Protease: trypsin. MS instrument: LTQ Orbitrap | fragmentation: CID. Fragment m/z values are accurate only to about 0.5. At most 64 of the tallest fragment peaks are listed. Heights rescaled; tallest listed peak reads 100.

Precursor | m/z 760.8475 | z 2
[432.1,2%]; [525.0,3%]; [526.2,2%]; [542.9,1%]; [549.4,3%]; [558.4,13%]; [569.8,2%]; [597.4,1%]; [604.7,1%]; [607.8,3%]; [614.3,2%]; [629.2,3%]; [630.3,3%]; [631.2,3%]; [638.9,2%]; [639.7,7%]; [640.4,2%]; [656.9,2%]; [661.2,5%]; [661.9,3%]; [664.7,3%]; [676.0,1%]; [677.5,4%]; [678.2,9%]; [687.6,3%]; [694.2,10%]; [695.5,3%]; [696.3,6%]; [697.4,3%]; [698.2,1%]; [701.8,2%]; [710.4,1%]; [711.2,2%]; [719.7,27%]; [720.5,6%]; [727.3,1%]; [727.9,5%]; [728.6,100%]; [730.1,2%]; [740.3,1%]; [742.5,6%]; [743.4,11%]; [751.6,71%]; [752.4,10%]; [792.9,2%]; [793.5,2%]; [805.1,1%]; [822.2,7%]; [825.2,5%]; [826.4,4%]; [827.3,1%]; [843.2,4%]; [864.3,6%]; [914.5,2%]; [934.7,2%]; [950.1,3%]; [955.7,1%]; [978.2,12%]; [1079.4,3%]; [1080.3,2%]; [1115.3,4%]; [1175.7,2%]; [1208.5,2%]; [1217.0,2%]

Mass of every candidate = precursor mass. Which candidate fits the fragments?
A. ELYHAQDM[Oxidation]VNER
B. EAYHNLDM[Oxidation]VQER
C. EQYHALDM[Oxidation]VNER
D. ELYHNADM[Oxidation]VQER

Option D. b and y ions matched to peaks: 10 for A, 8 for B, 6 for C and 14 for D.

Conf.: almost certain, 99%
Assignments: 525.0 b4-H2O+, 558.4 y9++, 629.2 a5+, 639.7 y10++, 661.2 y5-NH3+, 678.2 y5+, 696.3 y11++, 711.2 b6-NH3+, 751.6 precursor-H2O++, 825.2 b7-H2O+, 843.2 b7+, 864.3 y7+, 978.2 y8+, 1115.3 y9+